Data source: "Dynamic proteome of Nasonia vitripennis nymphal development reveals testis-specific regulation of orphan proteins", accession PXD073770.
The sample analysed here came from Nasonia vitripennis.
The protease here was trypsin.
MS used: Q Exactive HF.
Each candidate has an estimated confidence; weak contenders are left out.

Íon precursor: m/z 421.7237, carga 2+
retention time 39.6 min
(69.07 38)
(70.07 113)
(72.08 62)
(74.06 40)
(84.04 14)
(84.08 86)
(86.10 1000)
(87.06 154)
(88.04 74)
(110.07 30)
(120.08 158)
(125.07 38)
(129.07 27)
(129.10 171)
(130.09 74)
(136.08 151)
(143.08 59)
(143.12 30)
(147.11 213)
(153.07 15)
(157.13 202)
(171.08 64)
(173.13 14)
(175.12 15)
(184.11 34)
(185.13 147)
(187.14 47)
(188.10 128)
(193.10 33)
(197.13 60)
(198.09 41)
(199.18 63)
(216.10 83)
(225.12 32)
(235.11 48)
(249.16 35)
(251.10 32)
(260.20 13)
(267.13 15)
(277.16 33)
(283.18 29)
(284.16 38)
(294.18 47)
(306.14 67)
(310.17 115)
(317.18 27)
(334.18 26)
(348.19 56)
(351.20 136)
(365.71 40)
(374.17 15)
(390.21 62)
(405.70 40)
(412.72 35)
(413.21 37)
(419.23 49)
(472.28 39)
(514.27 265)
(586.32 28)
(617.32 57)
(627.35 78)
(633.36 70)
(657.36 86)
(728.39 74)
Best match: NTIYGFK
Certainty: 0.99
Modified residues: none
Chemical formula: C40H59N9O11
Monoisotopic mass: 841.4334 Da
Precursor error: -0.7 ppm
Intensity explained: 58%
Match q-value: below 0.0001
Precursor neutral mass: 841.433 Da
Order taken from the database: none
Fragment assignments: 147.11: y(1) | 294.18: y(2) | 351.20: y(3) | 514.27: y(4) | 627.35: y(5) | 728.39: y(6) | 216.10: b(2) | 129.10: y(1)-18 | 130.09: y(1)-17 | 277.16: y(2)-17 | 334.18: y(3)-17 | 198.09: b(2)-18 | 87.06: a(1) | 188.10: a(2) | 412.72: parent-18^2+ | 413.21: parent-17^2+ | 74.06: imm. T | 84.08: imm. K-17 | 86.10: imm. L/I | 120.08: imm. F | 136.08: imm. Y